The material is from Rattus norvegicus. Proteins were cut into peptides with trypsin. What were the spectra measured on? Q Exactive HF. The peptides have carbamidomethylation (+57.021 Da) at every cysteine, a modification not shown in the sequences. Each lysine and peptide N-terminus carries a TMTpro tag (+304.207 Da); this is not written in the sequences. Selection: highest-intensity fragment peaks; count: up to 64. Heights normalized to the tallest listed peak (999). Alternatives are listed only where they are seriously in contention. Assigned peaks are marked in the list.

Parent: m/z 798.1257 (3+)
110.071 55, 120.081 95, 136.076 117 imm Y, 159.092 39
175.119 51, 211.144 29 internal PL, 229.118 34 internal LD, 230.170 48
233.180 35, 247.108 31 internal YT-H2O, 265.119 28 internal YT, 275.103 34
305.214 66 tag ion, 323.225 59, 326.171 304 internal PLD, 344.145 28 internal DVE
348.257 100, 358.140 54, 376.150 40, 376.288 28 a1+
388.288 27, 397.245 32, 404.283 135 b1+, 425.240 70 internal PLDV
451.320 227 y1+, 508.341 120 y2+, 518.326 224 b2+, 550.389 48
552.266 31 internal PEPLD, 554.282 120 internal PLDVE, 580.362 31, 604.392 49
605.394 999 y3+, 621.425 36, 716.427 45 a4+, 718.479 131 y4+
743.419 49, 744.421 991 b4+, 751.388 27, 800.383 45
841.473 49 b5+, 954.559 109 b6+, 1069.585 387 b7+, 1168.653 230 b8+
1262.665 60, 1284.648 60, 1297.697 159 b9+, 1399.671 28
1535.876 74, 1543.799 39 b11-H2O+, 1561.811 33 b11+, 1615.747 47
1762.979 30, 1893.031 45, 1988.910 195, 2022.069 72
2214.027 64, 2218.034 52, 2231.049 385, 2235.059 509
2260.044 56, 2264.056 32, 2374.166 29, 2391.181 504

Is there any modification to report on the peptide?
None.

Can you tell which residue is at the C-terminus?
It is lysine (K).

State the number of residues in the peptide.
The peptide has 16 residues.

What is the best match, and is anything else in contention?
VNPEPLDVEYTLLPGK (prob. 0.99)

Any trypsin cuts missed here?
No missed cleavages.

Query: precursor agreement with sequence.
Calculated m/z: 798.1255; error: +0.3 ppm.

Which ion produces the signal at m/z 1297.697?
The signal at m/z 1297.697 corresponds to b9+, namely the first 9 residues (VNPEPLDVE), charge 1+.

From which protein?
Protocadherin Fat 3 (Fat3, A0A8I6AQQ4), residues 399 to 414.